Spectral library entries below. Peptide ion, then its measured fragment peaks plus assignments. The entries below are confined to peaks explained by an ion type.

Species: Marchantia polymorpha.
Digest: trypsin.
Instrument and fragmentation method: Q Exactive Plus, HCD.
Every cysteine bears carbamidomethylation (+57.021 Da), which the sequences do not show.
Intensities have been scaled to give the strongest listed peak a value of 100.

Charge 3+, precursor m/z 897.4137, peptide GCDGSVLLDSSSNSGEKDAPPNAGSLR
133.041 9 imm C(cam)
175.118 26 y1
218.058 13 b2
406.224 10 y8 2+
437.213 12 int(PPNAG)
714.386 12 y7
811.435 33 y8
843.906 18 y17 2+
882.476 14 y9
887.416 26 y18 2+
944.934 71 y19 2+
1001.471 91 y20 2+
1058.015 100 y21 2+
1107.544 34 y22 2+
1151.047 16 y23 2+
1179.563 15 y24 2+
1237.090 19 y25 2+
Est. probability: 99%

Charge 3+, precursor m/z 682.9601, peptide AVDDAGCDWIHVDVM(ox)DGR
143.118 100 a2
159.092 3 imm W
171.112 38 b2
175.119 4 y1
215.101 3 int(VD)
231.061 7 int(DD)
232.140 27 y2
286.139 8 b3
302.095 6 int(DDA)
330.129 3 int(VDD)
333.086 4 int(GCD)
347.167 3 y3
359.118 3 int(DDAG)
401.164 5 b4
472.716 7 y8 2+
529.268 5 y5-CH4SO
593.268 8 y5
622.299 5 y10 2+
644.298 6 y6-CH4SO
679.810 5 y11 2+
708.297 14 y6
743.368 6 y7-CH4SO
756.338 8 y13-CH4SO 2+
759.824 6 y12 2+
788.335 19 y13 2+
791.855 7 y14-CH4SO 2+
807.364 12 y7
823.856 17 y14 2+
849.364 5 y15-CH4SO 2+
880.425 15 y8-CH4SO
881.369 11 y15 2+
906.883 18 y16-CH4SO 2+
938.882 35 y16 2+
944.423 25 y8
993.513 5 y9-CH4SO
1057.504 7 y9
Est. probability: 99%

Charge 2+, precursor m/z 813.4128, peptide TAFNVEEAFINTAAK
120.081 80 imm F
129.102 5 y1-H2O
130.087 4 y1-NH3
145.097 28 a2
147.113 9 y1
173.092 48 b2
186.123 11 int(NV-CO)
200.139 4 y2-H2O
201.123 4 y2-NH3
214.118 9 int(NV)
218.150 10 y2
229.119 4 int(VE)
234.123 8 int(FN-CO)
262.118 59 int(FN)
287.135 4 int(NTA)
289.186 10 y3
320.160 19 b3
330.131 4 int(EEA)
333.155 6 int(AFN)
361.186 11 int(FNV)
390.233 13 y4
406.206 4 a4
416.192 5 b4-H2O
417.174 11 b4-NH3
432.223 4 int(AFNV)
434.203 30 b4
490.230 4 int(FNVE)
504.276 33 y5
515.255 4 b5-H2O
516.246 14 b5-NH3
533.271 22 b5
617.361 24 y6
764.428 31 y7
773.347 7 b7-H2O
774.336 4 b7-NH3
835.467 41 y8
946.495 7 y9-H2O
964.507 43 y9
1075.535 13 y10-H2O
1093.551 100 y10
1192.619 33 y11
1289.625 5 y12-NH3
1306.658 24 y12
Est. probability: 99%